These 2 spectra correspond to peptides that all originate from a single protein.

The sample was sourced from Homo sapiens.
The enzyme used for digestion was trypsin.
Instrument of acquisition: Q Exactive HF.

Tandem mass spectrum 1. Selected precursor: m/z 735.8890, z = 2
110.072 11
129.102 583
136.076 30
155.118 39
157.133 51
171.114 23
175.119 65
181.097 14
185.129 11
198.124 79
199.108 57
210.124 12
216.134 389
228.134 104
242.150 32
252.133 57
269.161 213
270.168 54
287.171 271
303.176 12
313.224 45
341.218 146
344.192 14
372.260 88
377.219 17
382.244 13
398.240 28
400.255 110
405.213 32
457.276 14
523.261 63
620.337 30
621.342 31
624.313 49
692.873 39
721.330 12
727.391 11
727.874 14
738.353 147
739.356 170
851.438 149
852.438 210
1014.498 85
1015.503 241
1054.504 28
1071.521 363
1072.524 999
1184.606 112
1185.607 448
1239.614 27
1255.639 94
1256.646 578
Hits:
* SKAIGYLNTGYQR (prob. 99%)
Assignments:
  136.076 imm. Y
  175.119 y1
  198.124 b2-H2O
  199.108 b2-NH3
  216.134 b2
  242.150 internal AIG
  269.161 b3-H2O
  287.171 b3
  303.176 y2
  313.224 internal KAI
  372.260 a4
  382.244 b4-H2O
  400.255 b4
  405.213 internal AIGY
  457.276 b5
  523.261 y4
  620.337 b6
  624.313 y5
  721.330 y6-NH3
  738.353 y6
  851.438 y7
  1014.498 y8
  1054.504 y9-NH3
  1071.521 y9
  1184.606 y10
  1255.639 y11

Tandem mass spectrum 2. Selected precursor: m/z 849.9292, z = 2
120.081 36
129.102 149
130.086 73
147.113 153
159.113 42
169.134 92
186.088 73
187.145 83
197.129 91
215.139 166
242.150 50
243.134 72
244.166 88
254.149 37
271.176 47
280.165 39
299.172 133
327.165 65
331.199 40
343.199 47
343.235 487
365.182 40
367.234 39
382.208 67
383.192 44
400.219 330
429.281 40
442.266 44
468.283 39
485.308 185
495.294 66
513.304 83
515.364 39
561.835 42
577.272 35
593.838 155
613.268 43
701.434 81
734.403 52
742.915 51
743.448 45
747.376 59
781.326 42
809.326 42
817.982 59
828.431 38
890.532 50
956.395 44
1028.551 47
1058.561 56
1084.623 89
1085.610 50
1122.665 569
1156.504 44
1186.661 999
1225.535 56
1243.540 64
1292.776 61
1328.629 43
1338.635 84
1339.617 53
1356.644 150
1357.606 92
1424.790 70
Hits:
* (-17.03)-QEDMKGHFSISIPVK (prob. 99%)
Assignments:
  120.081 imm. F
  129.102 y1-H2O
  130.086 y1-NH3
  147.113 y1
  343.235 y3
  613.268 b11-H2O 2+
  781.326 a7
  809.326 b7
  890.532 y8
  956.395 b8
  1084.623 y10
  1156.504 b10
  1225.535 b11-H2O
  1243.540 b11
  1328.629 a12
  1338.635 b12-H2O
  1339.617 b12-NH3
  1356.644 b12

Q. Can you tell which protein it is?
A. Alpha-2-macroglobulin (A2M, P01023).

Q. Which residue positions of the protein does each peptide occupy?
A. QEDMKGHFSISIPVK (517-531), SKAIGYLNTGYQR (1002-1014).

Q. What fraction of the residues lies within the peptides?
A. 2% of the protein: 28 of 1474 residues.